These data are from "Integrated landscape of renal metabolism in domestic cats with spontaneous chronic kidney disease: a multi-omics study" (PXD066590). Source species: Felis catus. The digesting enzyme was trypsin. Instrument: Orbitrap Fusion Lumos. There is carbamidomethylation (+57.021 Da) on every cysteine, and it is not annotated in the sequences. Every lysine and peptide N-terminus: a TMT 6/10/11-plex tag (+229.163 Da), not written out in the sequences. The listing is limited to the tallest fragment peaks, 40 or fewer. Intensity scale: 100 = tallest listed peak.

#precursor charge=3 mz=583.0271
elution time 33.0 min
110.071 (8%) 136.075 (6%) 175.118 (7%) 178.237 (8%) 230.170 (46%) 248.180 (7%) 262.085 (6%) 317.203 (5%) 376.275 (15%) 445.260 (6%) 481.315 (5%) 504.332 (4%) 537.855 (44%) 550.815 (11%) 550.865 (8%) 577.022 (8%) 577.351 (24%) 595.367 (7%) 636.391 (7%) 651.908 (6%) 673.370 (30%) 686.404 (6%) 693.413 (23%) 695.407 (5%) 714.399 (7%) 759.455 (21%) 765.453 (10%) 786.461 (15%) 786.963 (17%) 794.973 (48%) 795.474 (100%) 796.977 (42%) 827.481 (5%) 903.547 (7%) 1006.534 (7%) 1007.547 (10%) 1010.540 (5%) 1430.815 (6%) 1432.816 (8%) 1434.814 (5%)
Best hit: SQLDINNKK [0.99]
PTMs: only the fixed ones
Formula: C68[13C]12H138N17[15N]3O22
Calculated monoisotopic mass: 1746.0608 Da
Mass error: -0.8 ppm
Backbone bonds with an ion: 6 of 8
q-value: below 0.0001
Order taken from the database: N6-K8
Explained peaks: 230.170 cleaved tag, 317.203 b1, 376.275 y1, 445.260 b2, 481.315 y4^2, 537.855 y5^2, 577.022 precursor-18^3, 577.351 precursor-17^3, 595.367 y6^2, 651.908 y7^2, 673.370 b4, 686.404 b8^2, 786.461 b5